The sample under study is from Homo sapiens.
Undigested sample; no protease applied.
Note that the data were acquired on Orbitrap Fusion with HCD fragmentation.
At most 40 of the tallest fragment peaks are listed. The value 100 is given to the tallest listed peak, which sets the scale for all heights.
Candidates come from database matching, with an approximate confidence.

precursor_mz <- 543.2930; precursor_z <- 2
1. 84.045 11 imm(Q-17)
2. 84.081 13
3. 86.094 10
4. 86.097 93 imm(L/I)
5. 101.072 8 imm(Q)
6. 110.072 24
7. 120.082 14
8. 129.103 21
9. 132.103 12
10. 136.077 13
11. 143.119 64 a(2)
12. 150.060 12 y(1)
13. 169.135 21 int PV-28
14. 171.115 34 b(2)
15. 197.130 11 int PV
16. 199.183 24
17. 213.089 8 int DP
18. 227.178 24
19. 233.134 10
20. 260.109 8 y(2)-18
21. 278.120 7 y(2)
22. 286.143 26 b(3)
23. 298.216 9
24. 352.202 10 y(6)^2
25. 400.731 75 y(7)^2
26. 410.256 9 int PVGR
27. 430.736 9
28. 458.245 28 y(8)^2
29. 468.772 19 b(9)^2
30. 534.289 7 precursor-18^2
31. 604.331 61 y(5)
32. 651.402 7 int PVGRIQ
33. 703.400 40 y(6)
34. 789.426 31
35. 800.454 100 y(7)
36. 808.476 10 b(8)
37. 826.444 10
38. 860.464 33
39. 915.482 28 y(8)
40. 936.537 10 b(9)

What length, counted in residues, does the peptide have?
The peptide has 10 residues.

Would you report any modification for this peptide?
Modifications to report: none.

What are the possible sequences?
GLDPVGRIQM
Assignment confidence: 99%

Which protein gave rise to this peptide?
Guanine nucleotide-binding protein G(I)/G(S)/G(T) subunit beta-2 (GNB2, P62879), residues 36 to 45.

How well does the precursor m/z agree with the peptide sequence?
m/z (calc) = 543.2922; error = +1.4 ppm.